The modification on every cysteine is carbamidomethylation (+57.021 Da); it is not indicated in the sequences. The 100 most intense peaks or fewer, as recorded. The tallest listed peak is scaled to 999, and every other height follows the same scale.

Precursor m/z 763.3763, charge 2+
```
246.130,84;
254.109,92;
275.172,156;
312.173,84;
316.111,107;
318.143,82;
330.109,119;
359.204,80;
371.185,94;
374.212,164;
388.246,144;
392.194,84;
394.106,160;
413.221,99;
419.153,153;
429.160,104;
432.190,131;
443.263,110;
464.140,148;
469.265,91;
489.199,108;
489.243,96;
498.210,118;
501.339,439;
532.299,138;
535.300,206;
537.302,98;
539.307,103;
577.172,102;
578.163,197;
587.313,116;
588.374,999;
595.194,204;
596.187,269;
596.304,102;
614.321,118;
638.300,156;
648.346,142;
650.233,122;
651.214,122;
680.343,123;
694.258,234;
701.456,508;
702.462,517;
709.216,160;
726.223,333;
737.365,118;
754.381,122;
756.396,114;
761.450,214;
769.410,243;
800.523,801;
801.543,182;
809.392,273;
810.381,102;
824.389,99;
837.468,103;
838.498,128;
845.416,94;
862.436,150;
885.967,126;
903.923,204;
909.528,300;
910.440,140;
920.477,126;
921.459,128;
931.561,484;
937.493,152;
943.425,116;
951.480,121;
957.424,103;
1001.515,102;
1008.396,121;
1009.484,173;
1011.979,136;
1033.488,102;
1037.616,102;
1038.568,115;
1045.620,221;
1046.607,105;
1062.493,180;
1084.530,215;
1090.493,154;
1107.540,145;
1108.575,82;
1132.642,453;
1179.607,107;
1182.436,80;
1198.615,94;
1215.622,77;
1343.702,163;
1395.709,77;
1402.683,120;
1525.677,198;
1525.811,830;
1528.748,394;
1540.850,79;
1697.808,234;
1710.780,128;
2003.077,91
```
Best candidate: M(ox)DMSNMVLSLIQK - 0.50 or MDM(ox)SNMVLSLIQK - 0.50
Same sequence; the site is what is uncertain.
Ion assignments under the best match: 275.172 = y2 | 330.109 = b3-CH4SO | 394.106 = b3 | 432.190 = internal SNMV | 501.339 = y4 | 577.172 = b5-H2O | 578.163 = b5-NH3 | 588.374 = y5 | 595.194 = b5 | 701.456 = y6 | 726.223 = b6 | 754.381 = p-H2O++ | 800.523 = y7 | 931.561 = y8 | 1008.396 = b9-NH3 | 1045.620 = y9 | 1132.642 = y10

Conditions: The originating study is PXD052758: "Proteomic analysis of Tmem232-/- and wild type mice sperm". The sample comes from Mus musculus. Conditions of this sample: material: sperm from caudal epididymis; time: 8 weeks old; multiplexed genotypes: Tmem232 knockout and wild type. Enzymatic digestion was performed using trypsin. Instrument of acquisition: timsTOF Pro. Note that fragments of known charge are reported as if singly charged.